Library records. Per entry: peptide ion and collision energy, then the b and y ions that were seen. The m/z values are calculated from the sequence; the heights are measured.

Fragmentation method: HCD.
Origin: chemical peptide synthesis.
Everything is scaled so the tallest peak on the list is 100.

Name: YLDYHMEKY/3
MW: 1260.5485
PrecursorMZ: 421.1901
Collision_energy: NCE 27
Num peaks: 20
182.081 42 y1
277.155 9 b2
310.176 19 y2
346.656 1 b5++
354.163 36 y5++
392.182 6 b3
412.176 2 b6++
435.694 57 y6++
439.219 9 y3
476.697 1 b7++
493.208 97 y7++
540.745 9 b8++
549.750 100 y8++
555.245 1 b4
570.259 23 y4
692.304 1 b5
707.318 22 y5
823.344 3 b6
870.381 8 y6
985.408 9 y7

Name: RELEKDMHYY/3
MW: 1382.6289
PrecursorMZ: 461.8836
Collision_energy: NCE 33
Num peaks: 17
182.081 21 y1
286.151 17 b2
328.690 1 b5++
345.145 12 y2
386.203 11 b6++
399.235 23 b3
428.687 1 y6++
451.724 7 b7++
520.253 100 b8++
528.278 27 b4
601.785 8 b9++
613.244 4 y4
656.373 4 b5
728.271 6 y5
771.400 11 b6
856.366 3 y6
902.440 4 b7

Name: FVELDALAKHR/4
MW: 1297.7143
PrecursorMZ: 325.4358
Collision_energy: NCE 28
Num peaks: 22
156.593 3 y2++
175.119 41 y1
208.803 1 y5+++
220.640 10 y3++
232.482 2 y6+++
247.144 75 b2
256.159 56 y4++
312.178 66 y2
312.701 56 y5++
348.219 45 y6++
376.187 46 b3
405.733 30 y7++
440.273 51 y3
462.275 6 y8++
489.271 5 b4
494.279 7 b9++
511.310 100 y4
526.796 2 y9++
604.298 3 b5
624.394 13 y5
695.431 2 y6
810.458 2 y7

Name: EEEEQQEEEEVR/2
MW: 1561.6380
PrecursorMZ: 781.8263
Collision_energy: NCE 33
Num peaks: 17
175.119 44 y1
259.092 88 b2
274.187 56 y2
388.135 23 b3
403.230 40 y3
459.712 1 y7++
517.178 10 b4
523.741 2 y8++
532.273 53 y4
645.236 6 b5
661.315 75 y5
790.358 100 y6
918.416 96 y7
1031.380 1 b8
1046.475 56 y8
1175.517 38 y9
1304.560 25 y10

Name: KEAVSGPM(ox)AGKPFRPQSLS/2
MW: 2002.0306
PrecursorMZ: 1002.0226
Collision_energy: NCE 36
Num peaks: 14
258.145 29 b2
329.182 30 b3
428.250 15 b4
444.218 2 b9++
515.282 7 b5
531.277 20 y5
572.304 11 b6
669.357 4 b7
687.378 11 y6
716.374 2 y13++
744.885 3 y14++
834.447 6 y7
837.935 2 y16++
931.500 100 y8

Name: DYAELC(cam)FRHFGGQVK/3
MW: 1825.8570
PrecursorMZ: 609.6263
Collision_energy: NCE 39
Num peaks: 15
147.113 100 y1
246.181 31 y2
279.098 85 b2
350.135 15 b3
431.261 10 y4
464.759 6 y8++
488.283 24 y5
618.309 19 y10++
635.351 22 y6
674.851 24 y11++
739.372 16 y12++
772.410 17 y7
774.891 25 y13++
928.511 12 y8
1235.610 12 y10

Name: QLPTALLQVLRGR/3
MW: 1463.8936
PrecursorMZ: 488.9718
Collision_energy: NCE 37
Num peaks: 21
175.119 4 y1
232.140 4 y2
242.150 6 b2
300.701 1 y5++
339.203 1 b3
364.730 2 y6++
388.242 1 y3
421.272 6 y7++
477.814 11 y8++
501.326 2 y4
513.333 27 y9++
563.856 39 y10++
600.394 2 y5
612.383 100 y11++
624.372 1 b6
668.925 2 y12++
728.453 4 y6
841.537 4 y7
954.621 2 y8
1025.658 2 y9
1126.705 1 y10